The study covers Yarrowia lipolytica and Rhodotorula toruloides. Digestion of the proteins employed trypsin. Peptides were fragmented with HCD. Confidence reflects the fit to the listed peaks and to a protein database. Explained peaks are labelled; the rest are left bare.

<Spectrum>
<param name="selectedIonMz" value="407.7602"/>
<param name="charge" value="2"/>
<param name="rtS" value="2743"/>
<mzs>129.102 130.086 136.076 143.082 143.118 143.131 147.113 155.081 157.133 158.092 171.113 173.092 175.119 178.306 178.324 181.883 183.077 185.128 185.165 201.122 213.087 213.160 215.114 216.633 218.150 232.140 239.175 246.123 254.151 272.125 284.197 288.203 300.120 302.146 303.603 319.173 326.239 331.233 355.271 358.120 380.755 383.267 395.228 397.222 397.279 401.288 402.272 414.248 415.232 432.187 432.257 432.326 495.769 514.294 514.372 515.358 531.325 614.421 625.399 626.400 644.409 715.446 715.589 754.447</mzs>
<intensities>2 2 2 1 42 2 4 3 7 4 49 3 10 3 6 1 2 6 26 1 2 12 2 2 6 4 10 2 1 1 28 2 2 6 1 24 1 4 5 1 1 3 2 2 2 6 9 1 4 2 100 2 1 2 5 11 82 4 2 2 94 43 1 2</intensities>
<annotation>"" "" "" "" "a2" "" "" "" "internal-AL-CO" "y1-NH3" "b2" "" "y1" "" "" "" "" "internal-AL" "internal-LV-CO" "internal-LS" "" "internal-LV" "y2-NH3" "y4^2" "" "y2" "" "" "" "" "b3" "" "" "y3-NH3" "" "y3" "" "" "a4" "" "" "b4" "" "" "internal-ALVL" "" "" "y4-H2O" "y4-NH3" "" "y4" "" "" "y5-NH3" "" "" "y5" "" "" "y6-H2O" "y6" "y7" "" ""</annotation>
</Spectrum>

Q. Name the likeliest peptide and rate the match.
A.
1) VALVLSGR [99%]

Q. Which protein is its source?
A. 60S ribosomal protein L27 (Rt10032_c04g2006, A0A511KC98, Rhodotorula toruloides), residues 10 to 17 (shared; other genes: 1).

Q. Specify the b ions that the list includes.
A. b2, b3 and b4.

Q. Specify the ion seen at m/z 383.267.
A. m/z 383.267 represents b4, namely the first 4 residues (VALV), charge 1+.

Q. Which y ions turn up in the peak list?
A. y1, y2, y3, y4, y5, y6 and y7.